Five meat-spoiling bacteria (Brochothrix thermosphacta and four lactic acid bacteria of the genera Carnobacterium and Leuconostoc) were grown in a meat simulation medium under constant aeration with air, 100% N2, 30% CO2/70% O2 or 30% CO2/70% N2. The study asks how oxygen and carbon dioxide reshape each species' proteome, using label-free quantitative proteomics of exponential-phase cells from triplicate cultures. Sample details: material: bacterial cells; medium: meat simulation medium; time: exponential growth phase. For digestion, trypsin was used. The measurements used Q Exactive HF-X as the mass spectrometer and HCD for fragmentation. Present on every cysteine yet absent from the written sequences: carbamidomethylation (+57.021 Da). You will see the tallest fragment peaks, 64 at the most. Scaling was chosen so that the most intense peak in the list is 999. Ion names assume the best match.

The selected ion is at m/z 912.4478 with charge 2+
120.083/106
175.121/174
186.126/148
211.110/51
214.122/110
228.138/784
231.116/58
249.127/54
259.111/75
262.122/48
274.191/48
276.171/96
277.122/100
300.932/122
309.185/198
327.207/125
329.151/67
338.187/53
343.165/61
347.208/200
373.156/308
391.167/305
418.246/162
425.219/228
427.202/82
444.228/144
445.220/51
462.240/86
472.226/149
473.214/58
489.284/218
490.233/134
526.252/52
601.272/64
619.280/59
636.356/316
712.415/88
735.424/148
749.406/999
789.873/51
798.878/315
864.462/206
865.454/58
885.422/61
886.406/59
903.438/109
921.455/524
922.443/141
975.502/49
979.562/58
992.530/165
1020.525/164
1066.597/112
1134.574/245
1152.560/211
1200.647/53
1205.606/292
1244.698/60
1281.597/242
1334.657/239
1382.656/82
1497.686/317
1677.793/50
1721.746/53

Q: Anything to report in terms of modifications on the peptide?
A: Negative.

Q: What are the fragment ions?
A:
749.41 y6
228.14 internal-QV
921.46 y8
373.16 b3-H2O
391.17 b3
1205.61 y11
1134.57 y10
1334.66 y12
425.22 y3
175.12 y1
1020.53 y9
472.23 b4-H2O
186.13 internal-NV-CO
490.23 b4
214.12 internal-NV
903.44 b8
120.08 imm(F)
277.12 b2
462.24 a4
259.11 b2-H2O
601.27 b5-H2O
885.42 b8-H2O
343.17 internal-NVE
886.41 b8-NH3
619.28 b5
473.21 b4-NH3
249.13 a2
338.19 y2
262.12 internal-FN

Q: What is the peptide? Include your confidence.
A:
- EFNVEANVGDPQVSYR, 99%

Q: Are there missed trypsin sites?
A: No, none.